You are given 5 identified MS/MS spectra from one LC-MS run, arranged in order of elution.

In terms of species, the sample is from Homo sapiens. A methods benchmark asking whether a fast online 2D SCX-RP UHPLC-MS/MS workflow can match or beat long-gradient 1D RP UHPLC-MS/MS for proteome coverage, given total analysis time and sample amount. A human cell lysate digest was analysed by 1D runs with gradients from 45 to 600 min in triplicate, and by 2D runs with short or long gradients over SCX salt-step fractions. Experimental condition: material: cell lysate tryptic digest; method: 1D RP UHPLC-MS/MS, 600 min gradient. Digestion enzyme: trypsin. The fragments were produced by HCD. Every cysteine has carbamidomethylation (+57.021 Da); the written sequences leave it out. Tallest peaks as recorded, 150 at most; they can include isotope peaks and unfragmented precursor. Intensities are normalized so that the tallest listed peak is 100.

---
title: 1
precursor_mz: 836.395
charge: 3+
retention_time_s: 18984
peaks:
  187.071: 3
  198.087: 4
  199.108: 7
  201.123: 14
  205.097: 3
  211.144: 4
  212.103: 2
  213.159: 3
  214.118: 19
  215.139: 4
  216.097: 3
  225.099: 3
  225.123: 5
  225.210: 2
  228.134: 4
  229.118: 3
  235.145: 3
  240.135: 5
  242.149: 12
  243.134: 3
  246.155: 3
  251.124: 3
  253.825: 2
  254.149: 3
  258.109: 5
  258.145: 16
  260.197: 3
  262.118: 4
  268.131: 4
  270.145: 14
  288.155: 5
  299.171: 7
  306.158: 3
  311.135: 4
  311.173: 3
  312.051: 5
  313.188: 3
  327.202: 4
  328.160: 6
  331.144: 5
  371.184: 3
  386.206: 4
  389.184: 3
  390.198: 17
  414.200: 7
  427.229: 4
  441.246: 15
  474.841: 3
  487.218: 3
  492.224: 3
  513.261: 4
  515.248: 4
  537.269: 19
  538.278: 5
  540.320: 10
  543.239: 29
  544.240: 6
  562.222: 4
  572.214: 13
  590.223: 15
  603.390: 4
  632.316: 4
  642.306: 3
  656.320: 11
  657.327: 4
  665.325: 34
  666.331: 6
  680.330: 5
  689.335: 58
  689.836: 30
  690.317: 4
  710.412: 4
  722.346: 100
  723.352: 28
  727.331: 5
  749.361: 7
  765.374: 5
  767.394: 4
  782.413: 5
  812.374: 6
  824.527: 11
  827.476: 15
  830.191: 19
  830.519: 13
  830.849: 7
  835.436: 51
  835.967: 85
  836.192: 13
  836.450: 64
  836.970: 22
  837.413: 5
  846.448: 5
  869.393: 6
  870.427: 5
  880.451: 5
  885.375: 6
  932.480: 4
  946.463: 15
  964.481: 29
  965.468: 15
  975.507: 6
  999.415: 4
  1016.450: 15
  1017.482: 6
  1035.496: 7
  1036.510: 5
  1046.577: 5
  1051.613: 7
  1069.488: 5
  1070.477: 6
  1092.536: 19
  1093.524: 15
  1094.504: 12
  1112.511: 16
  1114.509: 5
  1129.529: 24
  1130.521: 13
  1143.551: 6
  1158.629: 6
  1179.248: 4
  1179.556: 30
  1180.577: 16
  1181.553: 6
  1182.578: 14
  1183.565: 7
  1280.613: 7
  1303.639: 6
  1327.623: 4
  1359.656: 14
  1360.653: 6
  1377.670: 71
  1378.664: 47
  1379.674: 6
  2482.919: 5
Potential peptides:
* GSDCGIVNVNIPTSGAEIGGAFGGEK selected as M+1 (prob. 0.90)
Mods: only the fixed ones
Measured neutral mass: 2506.163 Da (M+1 peak)
Assigned peaks: 722.346 y8, 1377.670 y15, 689.335 y15^2, 1378.664 y15 M+1, 665.325 y7, 1179.556 y13, 689.836 y15^2 M+1, 964.481 y10, 543.239 int. PTSGAE, 723.352 y8 M+1, 1129.529 b11, 1092.536 y12, 537.269 y5, 214.118 int. VN, 390.198 y4, 258.145 y2-18, 1112.511 b11-17, 590.223 b6, 946.463 y10-18, 1016.450 b10, 441.246 int. NVNI, 1359.656 y15-18, 572.214 b6-18, 1280.613 y14, 414.200 int. PTSGA, 1035.496 y11, 299.171 int. IGGA, 199.108 int. PT, 1181.553 y24^2, 1017.482 y11-18, 1360.653 y15-18 M+1, 328.160 int. NVN, 885.375 b9-17, 1379.674 y15 M+2, 544.240 int. PTSGAE M+1, 666.331 y7 M+1, 331.144 int. CGI, 680.330 y15-18^2, 538.278 y5 M+1, 225.123 int. EI-18, 258.109 int. GAE, 211.144 int. IP, 1327.623 b13, 999.415 b10-17, 427.229 int. VNVN, 228.134 int. NI, 327.202 int. IVN, 215.139 int. EI-28, 198.087 int. SGA-18, 262.118 int. FGG, 313.188 int. VNV, 213.159 int. IV, 243.134 int. EI, 205.097 int. FG, 187.071 int. GE, 216.097 int. SGA

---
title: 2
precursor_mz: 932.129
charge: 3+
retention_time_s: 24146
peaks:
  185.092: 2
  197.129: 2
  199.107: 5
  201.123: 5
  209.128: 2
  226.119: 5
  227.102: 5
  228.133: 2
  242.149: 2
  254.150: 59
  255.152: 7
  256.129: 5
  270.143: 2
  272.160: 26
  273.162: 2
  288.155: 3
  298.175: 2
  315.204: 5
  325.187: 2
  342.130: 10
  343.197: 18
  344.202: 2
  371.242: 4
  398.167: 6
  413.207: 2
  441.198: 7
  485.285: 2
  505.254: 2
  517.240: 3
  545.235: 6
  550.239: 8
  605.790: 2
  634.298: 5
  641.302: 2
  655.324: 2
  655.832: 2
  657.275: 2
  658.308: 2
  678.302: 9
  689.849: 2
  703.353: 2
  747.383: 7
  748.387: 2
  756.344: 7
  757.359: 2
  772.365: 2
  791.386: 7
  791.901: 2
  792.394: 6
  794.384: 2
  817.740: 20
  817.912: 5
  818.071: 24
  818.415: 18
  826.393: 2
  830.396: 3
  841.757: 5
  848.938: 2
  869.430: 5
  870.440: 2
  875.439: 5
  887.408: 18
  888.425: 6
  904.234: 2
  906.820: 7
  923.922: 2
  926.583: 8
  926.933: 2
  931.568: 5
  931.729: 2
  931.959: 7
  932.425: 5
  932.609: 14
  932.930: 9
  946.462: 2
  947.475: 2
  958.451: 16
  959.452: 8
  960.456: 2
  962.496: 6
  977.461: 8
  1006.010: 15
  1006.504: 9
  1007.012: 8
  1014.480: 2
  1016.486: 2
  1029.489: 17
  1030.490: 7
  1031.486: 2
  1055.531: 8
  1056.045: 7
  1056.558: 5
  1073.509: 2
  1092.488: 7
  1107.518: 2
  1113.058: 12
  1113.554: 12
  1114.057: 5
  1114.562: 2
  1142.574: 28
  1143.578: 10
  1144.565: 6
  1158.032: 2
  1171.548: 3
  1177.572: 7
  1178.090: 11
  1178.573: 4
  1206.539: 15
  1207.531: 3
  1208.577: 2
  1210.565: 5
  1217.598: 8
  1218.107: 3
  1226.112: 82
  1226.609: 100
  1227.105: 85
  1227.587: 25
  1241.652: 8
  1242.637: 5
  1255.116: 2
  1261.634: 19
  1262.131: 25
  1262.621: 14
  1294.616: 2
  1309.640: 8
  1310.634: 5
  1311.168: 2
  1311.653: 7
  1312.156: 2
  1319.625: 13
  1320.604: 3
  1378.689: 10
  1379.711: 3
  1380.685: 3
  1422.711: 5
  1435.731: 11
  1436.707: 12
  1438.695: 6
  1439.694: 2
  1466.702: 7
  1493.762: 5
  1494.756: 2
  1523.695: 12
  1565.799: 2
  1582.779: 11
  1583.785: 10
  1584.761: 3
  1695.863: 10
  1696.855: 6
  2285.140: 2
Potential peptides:
* ATVAPEDVSEVIFGHVLAAGCGQNPVR selected as M+1 (prob. 0.90)
Mods: only the fixed ones
Measured neutral mass: 2793.365 Da (M+1 peak)
Assigned peaks: 1226.609 y23^2 M+1, 1227.105 y23^2 M+2, 1226.112 y23^2, 254.150 b3-18, 1142.574 y11, 272.160 b3, 1262.131 y24^2 M+1, 1261.634 y24^2, 887.408 y8, 343.197 b4, 1029.489 y10, 958.451 y9, 1006.010 y19^2, 1113.058 y21^2, 1113.554 y21^2 M+1, 1435.731 y14, 1582.779 y15, 1695.863 y16, 1143.578 y11 M+1, 1378.689 y13, 1583.785 y15 M+1, 342.130 int. PED, 1006.504 y19^2 M+1, 1007.012 y19^2 M+2, 959.452 y9 M+1, 1241.652 y12, 1055.531 y20^2, 1217.598 y23-17^2, 441.198 int. PEDV, 1030.490 y10 M+1, 1177.572 y22^2, 255.152 b3-18 M+1, 1696.855 y16 M+1, 962.496 y18^2, 199.107 int. PE-28, 201.123 int. TV, 1114.057 y21^2 M+2, 315.204 a4, 227.102 int. PE, 371.242 y3, 1218.107 y23-17^2 M+1, 830.396 y7, 1031.486 y10 M+2, 1311.168 y25^2, 325.187 b4-18, 485.285 y4, 197.129 int. PV, 1114.562 y21^2 M+3, 689.849 y13^2, 791.901 y15^2, 960.456 y9 M+2, 344.202 b4 M+1, 657.275 int. PEDVSE, 273.162 b3 M+1

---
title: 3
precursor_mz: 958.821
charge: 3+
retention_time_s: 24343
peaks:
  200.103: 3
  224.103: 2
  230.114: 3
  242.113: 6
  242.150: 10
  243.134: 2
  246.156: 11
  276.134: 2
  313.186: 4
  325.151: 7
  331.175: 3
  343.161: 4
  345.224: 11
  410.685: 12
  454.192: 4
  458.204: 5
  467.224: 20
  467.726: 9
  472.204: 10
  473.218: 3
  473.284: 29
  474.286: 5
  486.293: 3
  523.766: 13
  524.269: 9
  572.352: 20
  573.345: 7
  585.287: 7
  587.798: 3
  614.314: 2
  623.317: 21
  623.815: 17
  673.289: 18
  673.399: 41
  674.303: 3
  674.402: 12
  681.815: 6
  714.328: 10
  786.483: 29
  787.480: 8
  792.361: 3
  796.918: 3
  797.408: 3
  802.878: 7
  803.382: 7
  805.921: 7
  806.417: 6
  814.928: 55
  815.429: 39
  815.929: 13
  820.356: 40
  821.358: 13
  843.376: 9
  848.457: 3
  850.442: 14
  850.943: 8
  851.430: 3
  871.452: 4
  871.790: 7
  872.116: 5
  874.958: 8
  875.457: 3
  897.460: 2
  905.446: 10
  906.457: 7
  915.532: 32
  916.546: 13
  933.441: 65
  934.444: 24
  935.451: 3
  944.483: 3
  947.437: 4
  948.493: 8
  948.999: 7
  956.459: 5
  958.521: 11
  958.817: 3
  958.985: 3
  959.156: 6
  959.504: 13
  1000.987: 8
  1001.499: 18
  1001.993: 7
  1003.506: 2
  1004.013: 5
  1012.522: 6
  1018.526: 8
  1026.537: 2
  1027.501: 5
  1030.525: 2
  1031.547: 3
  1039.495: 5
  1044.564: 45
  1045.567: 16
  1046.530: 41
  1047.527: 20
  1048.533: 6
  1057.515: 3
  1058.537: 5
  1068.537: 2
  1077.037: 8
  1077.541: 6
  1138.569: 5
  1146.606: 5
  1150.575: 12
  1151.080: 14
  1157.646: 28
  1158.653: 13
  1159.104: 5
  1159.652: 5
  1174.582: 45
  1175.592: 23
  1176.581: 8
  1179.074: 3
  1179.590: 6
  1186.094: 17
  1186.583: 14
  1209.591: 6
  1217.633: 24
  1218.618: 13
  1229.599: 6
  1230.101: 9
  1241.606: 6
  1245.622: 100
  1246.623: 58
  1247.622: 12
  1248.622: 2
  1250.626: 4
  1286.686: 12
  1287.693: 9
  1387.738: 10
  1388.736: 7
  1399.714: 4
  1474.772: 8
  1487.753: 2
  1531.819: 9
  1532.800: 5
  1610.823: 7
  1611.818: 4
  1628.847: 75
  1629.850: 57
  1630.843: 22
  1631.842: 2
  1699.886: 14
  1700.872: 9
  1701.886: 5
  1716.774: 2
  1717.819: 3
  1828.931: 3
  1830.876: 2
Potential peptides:
* RGDESQFLLQAPGSTELEELTVQVAR selected as M+1 (prob. 0.90)
Mods: none
Measured neutral mass: 2873.441 Da (M+1 peak)
Assigned peaks: 1245.622 b11, 1628.847 y15, 933.441 b8, 1246.623 b11 M+1, 1629.850 y15 M+1, 814.928 y15^2, 1174.582 b10, 1044.564 y9, 673.399 y6, 1046.530 b9, 820.356 b7, 815.429 y15^2 M+1, 915.532 y8, 473.284 y4, 786.483 y7, 1157.646 y10, 934.444 b8 M+1, 1217.633 a11, 1175.592 b10 M+1, 1630.843 y15 M+2, 623.317 b11^2, 572.352 y5, 467.224 b8^2, 1047.527 b9 M+1, 673.289 b6, 623.815 b11^2 M+1, 1045.567 y9 M+1, 850.442 y16^2, 1699.886 y16, 1158.653 y10 M+1, 815.929 y15^2 M+2, 523.766 b9^2, 821.358 b7 M+1, 1247.622 b11 M+2, 674.402 y6 M+1, 1286.686 y11, 410.685 b7^2, 345.224 y3, 246.156 y2, 472.204 int. PGSTE, 242.150 int. LQ, 1387.738 y12, 905.446 a8, 1287.693 y11 M+1, 524.269 b9^2 M+1, 467.726 b8^2 M+1, 1018.526 a9, 850.943 y16^2 M+1, 787.480 y7 M+1, 1474.772 y13, 585.287 int. PGSTEL, 1388.736 y12 M+1, 1610.823 y15-18, 805.921 y15-18^2, 906.457 y25^3, 1048.533 b9 M+2, 242.113 int. PGS, 806.417 y15-18^2 M+1, 474.286 y4 M+1, 1159.652 y10 M+2, 458.204 b4, 1611.818 y15-18 M+1, 343.161 int. PGST, 313.186 int. LQA, 792.361 a7, 587.798 b10^2, 200.103 int. QA, 935.451 b8 M+2, 614.314 b11-18^2, 1631.842 y15 M+3, 243.134 int. EL, 224.103 int. PGS-18, 1248.622 b11 M+3, 276.134 int. QF

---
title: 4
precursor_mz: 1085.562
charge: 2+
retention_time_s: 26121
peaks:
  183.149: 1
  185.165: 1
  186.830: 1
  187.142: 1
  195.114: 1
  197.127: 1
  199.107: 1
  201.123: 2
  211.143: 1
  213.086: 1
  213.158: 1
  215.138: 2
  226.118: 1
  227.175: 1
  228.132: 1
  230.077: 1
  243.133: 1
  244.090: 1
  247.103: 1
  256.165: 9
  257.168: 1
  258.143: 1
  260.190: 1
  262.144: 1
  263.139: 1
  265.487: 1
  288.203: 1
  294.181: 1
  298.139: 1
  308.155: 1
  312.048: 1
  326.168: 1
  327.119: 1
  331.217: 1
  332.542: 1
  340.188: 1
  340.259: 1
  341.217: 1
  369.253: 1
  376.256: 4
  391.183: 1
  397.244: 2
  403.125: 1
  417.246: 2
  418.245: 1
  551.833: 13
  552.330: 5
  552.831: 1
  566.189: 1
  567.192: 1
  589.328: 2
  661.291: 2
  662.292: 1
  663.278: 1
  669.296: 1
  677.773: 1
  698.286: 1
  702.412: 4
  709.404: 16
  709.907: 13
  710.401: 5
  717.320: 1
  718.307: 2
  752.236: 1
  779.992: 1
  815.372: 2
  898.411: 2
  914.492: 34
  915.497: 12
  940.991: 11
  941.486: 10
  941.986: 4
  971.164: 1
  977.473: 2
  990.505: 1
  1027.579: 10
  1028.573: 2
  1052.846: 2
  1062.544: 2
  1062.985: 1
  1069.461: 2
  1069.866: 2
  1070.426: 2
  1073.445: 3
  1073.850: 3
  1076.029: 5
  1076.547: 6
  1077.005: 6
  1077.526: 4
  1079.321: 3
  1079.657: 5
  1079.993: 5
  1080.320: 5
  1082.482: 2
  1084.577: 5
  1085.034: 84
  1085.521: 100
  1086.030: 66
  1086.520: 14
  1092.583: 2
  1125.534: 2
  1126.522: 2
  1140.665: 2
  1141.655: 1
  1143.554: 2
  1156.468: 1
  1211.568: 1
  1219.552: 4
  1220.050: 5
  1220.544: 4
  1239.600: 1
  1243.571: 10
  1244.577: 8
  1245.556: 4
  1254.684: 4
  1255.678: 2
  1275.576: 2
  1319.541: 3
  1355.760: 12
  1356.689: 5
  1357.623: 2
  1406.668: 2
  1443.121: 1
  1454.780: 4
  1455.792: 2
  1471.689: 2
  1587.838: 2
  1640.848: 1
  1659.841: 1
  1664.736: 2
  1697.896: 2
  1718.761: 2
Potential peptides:
* ELTEGGEVTNLIPDIATELR (prob. 0.99)
Mods: none
Measured neutral mass: 2169.109 Da
Assigned peaks: 914.492 y8, 1355.760 y12, 915.497 y8 M+1, 1027.579 y9, 1076.547 precursor-18^2, 1254.684 y11, 702.412 y6, 589.328 y5, 898.411 b9-18, 1125.534 b11-18, 1028.573 y9 M+1, 1143.554 b11, 815.372 b8, 417.246 y3, 1126.522 b11-17, 1140.665 y10, 215.138 a2, 1697.896 y16, 1255.678 y11 M+1, 698.286 b7-18, 1239.600 b12-17, 288.203 y2, 243.133 b2, 341.217 int. NLI, 326.168 b3-18

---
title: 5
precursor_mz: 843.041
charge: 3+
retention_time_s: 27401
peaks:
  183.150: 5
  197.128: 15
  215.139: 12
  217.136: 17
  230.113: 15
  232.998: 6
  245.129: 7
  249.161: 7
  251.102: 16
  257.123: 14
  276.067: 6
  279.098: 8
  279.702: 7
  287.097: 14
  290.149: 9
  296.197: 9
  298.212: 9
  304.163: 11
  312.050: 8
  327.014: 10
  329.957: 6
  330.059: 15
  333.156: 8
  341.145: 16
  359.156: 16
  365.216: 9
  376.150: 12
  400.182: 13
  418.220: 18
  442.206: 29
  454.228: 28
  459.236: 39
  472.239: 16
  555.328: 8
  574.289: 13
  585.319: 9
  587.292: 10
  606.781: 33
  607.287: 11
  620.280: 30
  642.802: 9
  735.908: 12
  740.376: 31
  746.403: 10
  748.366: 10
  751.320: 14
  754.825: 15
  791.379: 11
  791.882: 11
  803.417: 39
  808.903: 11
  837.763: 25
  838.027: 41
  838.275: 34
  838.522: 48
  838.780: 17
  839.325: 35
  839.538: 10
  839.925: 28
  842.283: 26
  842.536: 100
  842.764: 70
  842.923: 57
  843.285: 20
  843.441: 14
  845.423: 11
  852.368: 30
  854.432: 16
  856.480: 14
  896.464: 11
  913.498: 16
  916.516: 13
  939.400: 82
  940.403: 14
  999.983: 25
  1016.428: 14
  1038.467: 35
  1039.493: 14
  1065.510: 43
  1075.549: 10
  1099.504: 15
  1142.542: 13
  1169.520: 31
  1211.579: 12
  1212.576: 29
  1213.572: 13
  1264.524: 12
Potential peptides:
* VLQCQEEELTQMVSTMSDGWR (prob. 0.90)
Mods: only the fixed ones
Measured neutral mass: 2526.101 Da
Assigned peaks: 939.400 y8, 1038.467 y9, 620.280 y5, 852.368 y7, 418.220 y3, 472.239 int. ELTQ, 1016.428 b8, 751.320 y6, 940.403 y8 M+1